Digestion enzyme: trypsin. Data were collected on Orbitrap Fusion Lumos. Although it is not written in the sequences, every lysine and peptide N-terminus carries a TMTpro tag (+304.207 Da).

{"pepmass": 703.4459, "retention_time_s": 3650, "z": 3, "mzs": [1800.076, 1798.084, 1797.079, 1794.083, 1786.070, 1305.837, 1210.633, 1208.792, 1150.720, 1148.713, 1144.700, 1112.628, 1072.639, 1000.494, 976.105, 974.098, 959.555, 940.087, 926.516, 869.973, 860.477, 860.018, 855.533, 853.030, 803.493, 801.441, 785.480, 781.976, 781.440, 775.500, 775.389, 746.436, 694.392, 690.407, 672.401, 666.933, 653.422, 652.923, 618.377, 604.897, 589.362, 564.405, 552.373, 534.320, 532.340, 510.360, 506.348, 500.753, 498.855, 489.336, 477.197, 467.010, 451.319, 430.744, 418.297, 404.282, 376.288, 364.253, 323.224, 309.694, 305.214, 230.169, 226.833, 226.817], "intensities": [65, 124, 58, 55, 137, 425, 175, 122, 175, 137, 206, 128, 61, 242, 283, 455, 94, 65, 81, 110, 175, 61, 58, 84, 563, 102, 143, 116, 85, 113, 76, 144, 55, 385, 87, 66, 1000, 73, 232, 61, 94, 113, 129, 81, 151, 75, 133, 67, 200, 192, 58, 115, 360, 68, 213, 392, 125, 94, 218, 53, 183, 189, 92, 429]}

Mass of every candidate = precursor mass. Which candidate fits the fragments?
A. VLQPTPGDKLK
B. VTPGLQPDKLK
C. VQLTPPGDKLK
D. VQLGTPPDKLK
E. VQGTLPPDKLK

Select E (VQGTLPPDKLK).

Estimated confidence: secure, 99%
Peak identities: 451.319 [y1 +K] | 564.405 [y2 +L] | 498.855 [y3 2+ +K] | 1208.792 [y5 +PD] | 604.897 [y5 2+] | 1305.837 [y6 +P] | 653.422 [y6 2+] | 853.030 [y10 2+] | 404.282 [b1 +V] | 532.340 [b2 +Q] | 589.362 [b3 +G] | 690.407 [b4 +T] | 803.493 [b5 +L] | 1112.628 [b8 +PPD] | 672.401 [b4-H2O] | 785.480 [b5-H2O] | 376.288 [a1] | 775.500 [a5] | 305.214 [cleaved tag]